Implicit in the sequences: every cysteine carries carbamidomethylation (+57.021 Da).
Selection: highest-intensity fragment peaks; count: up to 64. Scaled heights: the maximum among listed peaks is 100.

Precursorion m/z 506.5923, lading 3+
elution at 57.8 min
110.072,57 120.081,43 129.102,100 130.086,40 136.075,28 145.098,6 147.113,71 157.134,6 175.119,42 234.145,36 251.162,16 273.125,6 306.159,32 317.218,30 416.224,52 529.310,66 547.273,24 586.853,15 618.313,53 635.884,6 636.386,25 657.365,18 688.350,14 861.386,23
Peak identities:
ion	m/z
y(1) +K	147.113
y(3) +GL	317.218
y(5) +DN[Deamidated]	547.273
y(6) +A	618.313
y(8) +NE	861.386
b(4)	416.224
b(5) +I	529.310
b(6) +Q	657.365
y(1)-H2O	129.102
y(1)-NH3	130.086
Interpretation: TRASIQNEADN[Deamidated]GLK (secure)
PTMs: deamidation on N11
Chemical formula: C61H104N20O25
Calculated monoisotopic mass: 1516.7481 Da
Precursor error: +4.6 ppm
Precursor neutral mass: 1516.755 Da

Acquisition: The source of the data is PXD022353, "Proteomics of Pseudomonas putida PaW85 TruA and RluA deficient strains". Derived from Pseudomonas putida KT2440. Recorded for this sample: strain: PaW85 (KT2440 isogenic); material: whole cells; genotype: rluA deletion; medium: M9 glucose + casamino acids; time: mid-log phase. The proteins had been digested by trypsin. Measurements were performed with LTQ Orbitrap XL as the instrument.